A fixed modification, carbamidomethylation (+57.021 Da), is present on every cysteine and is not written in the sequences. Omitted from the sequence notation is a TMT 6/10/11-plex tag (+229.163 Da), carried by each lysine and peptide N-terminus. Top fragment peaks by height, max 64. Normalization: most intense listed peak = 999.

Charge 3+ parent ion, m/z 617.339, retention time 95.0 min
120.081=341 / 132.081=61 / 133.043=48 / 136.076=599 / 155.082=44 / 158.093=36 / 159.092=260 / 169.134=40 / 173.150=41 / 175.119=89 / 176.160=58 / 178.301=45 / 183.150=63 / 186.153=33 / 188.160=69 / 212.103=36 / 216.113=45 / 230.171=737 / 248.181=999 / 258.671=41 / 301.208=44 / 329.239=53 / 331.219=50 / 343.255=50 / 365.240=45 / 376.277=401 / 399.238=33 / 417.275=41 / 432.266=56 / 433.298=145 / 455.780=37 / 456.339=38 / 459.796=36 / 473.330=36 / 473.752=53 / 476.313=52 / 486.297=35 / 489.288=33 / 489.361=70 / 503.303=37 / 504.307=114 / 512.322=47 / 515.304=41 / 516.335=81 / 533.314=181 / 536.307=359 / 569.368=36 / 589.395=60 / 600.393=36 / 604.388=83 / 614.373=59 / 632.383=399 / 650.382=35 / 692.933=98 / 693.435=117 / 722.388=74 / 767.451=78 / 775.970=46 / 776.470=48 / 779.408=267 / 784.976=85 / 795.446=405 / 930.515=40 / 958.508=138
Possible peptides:
1) TTTVYYIGWCK (confident)
Formula: C81[13C]8H134N16[15N]2O22S | Calculated mass: 1848.9850 Da | Explained intensity: 54% | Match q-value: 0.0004 | From protein: MICOS complex subunit Mic27 (Apool, Q78IK4) | Species: Mus musculus | Order taken from the database: none
Interpreted peaks:
120.081=341 = ? / 132.081=61 = ? / 133.043=48 = Imm-C(cam) / 136.076=599 = Imm-Y / 155.082=44 = ? / 158.093=36 = ? / 159.092=260 = Imm-W / 169.134=40 = ? / 173.150=41 = ? / 175.119=89 = ? / 176.160=58 = ? / 178.301=45 = ? / 183.150=63 = ? / 186.153=33 = ? / 188.160=69 = ? / 212.103=36 = ? / 216.113=45 = ? / 230.171=737 = cleaved tag / 248.181=999 = ? / 258.671=41 = ? / 301.208=44 = ? / 329.239=53 = ? / 331.219=50 = b1 / 343.255=50 = ? / 365.240=45 = ? / 376.277=401 = y1 / 399.238=33 = ? / 417.275=41 = ? / 432.266=56 = b2 / 433.298=145 = ? / 455.780=37 = ? / 456.339=38 = ? / 459.796=36 = ? / 473.330=36 = ? / 473.752=53 = ? / 476.313=52 = ? / 486.297=35 = ? / 489.288=33 = ? / 489.361=70 = ? / 503.303=37 = ? / 504.307=114 = ? / 512.322=47 = ? / 515.304=41 = b3-18 / 516.335=81 = ? / 533.314=181 = b3 / 536.307=359 = y2 / 569.368=36 = ? / 589.395=60 = ? / 600.393=36 = ? / 604.388=83 = a4 / 614.373=59 = b4-18 / 632.383=399 = b4 / 650.382=35 = ? / 692.933=98 = ? / 693.435=117 = ? / 722.388=74 = y3 / 767.451=78 = a5 / 775.970=46 = ? / 776.470=48 = ? / 779.408=267 = y4 / 784.976=85 = ? / 795.446=405 = b5 / 930.515=40 = a6 / 958.508=138 = b6

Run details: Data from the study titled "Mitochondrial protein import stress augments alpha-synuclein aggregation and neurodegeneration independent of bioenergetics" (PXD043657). Derived from Mus musculus. The sample: material: spinal cord, Triton X-100 insoluble fraction; extract: 0.5% Triton X-100 insoluble fraction. Proteolysis: trypsin. The experiment used Orbitrap Fusion Lumos as its mass spectrometer.